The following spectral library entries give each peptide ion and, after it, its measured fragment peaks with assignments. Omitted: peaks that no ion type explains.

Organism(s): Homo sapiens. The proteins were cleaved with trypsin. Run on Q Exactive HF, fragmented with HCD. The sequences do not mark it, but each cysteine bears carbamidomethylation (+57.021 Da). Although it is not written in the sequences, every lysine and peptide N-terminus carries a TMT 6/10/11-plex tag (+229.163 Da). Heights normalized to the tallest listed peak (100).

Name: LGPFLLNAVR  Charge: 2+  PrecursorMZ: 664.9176
120.0810|20 <imm F>,155.0815|6 <GP internal>,158.0924|10 <y_1-17>
175.1190|36 <y_1>,228.1342|6 <LN internal>,230.1703|100 <cleaved tag>
257.1606|6 <y_2-17>,299.1710|6 <LNA internal>,302.1500|12 <GPF internal>
315.2589|17 <a_1>,343.2527|20 <b_1>,358.2121|6 <PFL internal>
400.2754|14 <b_2>,442.2411|6 <y_4-17>,572.3524|6 <y_5>
616.4018|11 <a_4>,644.3970|31 <b_4>,729.4853|12 <a_5>
757.4807|36 <b_5>,870.5646|11 <b_6>,929.5563|8 <y_8>
984.6080|9 <b_7>,986.5784|22 <y_9>
Est. probability: 0.99

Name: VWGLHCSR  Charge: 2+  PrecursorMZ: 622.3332
110.0716|80 <imm H>,158.0924|9 <y_1-17>,175.1190|29 <y_1>
230.1703|100 <cleaved tag>,262.1509|7 <y_2>,298.0967|14 <HC internal>
301.2435|28 <a_1>,329.2382|27 <b_1>,405.1549|9 <y_3-17>
411.7444|8 <b_5(2+)>,422.1810|6 <y_3>,515.3182|7 <b_2>
542.2141|11 <y_4-17>,559.2406|8 <y_4>,572.3395|31 <b_3>
657.4286|14 <a_4>,685.4233|40 <b_4>,729.3455|14 <y_6>
794.4855|6 <a_5>,822.4817|7 <b_5>,898.3965|8 <y_7-17>
915.4251|32 <y_7>
Est. probability: 0.99

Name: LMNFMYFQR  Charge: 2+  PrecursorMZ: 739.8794
112.0873|6 <imm R-17>,120.0811|74 <imm F>,136.0758|24 <imm Y>
158.0926|7 <y_1-17>,175.1191|26 <y_1>,230.1704|100 <cleaved tag>
286.1511|6 <y_2-17>,315.2593|14 <a_1>,343.2540|21 <b_1>
393.1593|17 <MNF internal>,474.2951|9 <b_2>,588.3381|31 <b_3>
707.4115|16 <a_4>,735.4062|28 <b_4>,866.4470|16 <b_5>
Est. probability: 0.99